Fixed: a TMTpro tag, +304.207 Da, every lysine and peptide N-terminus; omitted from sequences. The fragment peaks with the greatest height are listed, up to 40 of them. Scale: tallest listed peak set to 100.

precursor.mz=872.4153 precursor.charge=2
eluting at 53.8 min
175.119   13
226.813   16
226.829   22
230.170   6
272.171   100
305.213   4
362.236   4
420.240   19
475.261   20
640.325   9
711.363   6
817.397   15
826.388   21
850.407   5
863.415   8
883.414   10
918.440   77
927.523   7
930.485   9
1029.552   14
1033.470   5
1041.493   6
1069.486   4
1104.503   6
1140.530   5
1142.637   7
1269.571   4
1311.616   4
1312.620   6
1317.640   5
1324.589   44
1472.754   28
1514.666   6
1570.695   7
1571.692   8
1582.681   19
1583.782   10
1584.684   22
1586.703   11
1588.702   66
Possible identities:
#1 DGYADGWAQ(+0.98)AGTAR: 99%
Mods: deamidation on Q9
Monoisotopic mass: 1742.8185 Da
Precursor mass error: -1.4 ppm
Matched intensity: 40%
Assigned peaks:
175.119   13 y1
226.813   16 none
226.829   22 none
230.170   6 none
272.171   100 none
305.213   4 intact tag
362.236   4 none
420.240   19 b1
475.261   20 y5
640.325   9 b3
711.363   6 b4
817.397   15 none
826.388   21 b5
850.407   5 none
863.415   8 precursor-H2O++
883.414   10 b6
918.440   77 y9
927.523   7 none
930.485   9 none
1029.552   14 none
1033.470   5 y10
1041.493   6 a7
1069.486   4 b7
1104.503   6 y11
1140.530   5 b8
1142.637   7 none
1269.571   4 b9
1311.616   4 none
1312.620   6 none
1317.640   5 none
1324.589   44 y13
1472.754   28 none
1514.666   6 none
1570.695   7 none
1571.692   8 none
1582.681   19 none
1583.782   10 none
1584.684   22 none
1586.703   11 none
1588.702   66 none

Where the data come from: Enzymatic digestion was performed using trypsin. Measured on Orbitrap Fusion Lumos.